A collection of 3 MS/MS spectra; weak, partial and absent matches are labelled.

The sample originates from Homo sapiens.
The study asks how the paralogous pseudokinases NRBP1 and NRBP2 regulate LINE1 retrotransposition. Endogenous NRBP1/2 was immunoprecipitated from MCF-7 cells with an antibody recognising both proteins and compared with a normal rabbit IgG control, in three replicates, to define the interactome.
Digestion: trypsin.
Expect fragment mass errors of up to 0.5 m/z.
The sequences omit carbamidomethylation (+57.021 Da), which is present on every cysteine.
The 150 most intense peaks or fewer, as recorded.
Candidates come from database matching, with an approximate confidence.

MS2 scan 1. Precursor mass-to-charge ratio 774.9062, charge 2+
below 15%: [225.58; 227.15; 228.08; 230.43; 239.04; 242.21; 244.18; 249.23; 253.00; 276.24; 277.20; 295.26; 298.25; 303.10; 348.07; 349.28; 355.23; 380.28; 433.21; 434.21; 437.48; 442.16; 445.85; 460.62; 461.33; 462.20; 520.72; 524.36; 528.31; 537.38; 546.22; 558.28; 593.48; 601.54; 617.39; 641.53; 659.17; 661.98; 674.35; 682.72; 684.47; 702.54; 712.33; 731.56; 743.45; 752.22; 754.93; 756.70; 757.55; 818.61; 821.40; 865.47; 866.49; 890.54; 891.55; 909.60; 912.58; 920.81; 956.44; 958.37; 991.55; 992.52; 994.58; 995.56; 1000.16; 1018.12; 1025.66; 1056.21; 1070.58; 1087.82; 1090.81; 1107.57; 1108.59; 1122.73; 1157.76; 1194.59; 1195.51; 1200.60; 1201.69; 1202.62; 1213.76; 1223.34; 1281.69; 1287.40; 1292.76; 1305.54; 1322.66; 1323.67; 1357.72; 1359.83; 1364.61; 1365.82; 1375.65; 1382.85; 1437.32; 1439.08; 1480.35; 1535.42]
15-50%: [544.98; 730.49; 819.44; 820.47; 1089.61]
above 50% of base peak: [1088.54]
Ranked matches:
- LAYLPTAPQ(+0.98)PFSSR (0.95)
Modifications: deamidation on Q9 | Source protein: Nuclear receptor corepressor 2 (NCOR2, Q9Y618) | Location: 1758-1771 | Species: Homo sapiens | Neutral mass: 1547.798 Da
Peaks accounted for:
819.44 y7
890.54 y8
991.55 y9
1088.54 y10
544.98 y10²⁺
1201.69 y11
601.54 y11²⁺
348.07 b3
461.33 b4
730.49 b7
1070.58 y10-H2O
641.53 b6-H2O
712.33 b7-H2O
433.21 a4
702.54 a7
462.20 b4 iso1
731.56 b7 iso1
820.47 y7 iso1
891.55 y8 iso1
992.52 y9 iso1
1089.61 y10 iso1
1202.62 y11 iso1

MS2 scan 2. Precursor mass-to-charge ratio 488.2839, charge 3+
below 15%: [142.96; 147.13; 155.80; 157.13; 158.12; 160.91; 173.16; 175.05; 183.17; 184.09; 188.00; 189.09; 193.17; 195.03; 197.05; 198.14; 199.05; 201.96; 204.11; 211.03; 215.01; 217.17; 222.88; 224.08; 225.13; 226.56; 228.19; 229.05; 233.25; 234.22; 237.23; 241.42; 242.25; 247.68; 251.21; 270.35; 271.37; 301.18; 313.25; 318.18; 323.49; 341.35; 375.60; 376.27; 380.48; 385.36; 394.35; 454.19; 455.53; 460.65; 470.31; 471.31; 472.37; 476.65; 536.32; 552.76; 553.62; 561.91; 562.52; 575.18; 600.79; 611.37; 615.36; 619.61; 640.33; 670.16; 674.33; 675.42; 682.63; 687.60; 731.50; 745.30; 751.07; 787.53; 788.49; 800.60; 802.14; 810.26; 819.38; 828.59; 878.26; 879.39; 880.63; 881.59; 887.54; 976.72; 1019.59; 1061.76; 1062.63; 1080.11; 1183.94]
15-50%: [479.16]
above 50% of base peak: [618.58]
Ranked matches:
- (+26.02)-SNILKAQVEAVHK (0.35)
- other (0.65)
Neutral mass: 1461.830 Da
Peaks accounted for:
682.63 y6
561.91 y10²⁺
618.58 y11²⁺
228.19 b2
318.18 b6-H2O²⁺

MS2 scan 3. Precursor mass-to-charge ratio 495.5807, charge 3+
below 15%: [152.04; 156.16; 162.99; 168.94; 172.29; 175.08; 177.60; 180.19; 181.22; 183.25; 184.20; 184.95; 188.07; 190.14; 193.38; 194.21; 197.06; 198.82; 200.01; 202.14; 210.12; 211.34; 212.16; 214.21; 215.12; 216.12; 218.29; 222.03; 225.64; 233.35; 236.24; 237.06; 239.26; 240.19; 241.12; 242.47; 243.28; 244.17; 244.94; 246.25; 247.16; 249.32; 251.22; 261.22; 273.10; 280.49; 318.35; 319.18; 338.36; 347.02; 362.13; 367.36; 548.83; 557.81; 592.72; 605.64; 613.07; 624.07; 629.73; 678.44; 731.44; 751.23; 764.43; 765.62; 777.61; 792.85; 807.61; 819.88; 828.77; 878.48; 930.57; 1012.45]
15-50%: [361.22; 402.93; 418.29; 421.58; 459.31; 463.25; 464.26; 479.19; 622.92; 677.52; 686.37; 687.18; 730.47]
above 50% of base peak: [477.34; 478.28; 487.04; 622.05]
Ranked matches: not identified
Neutral mass: 1483.720 Da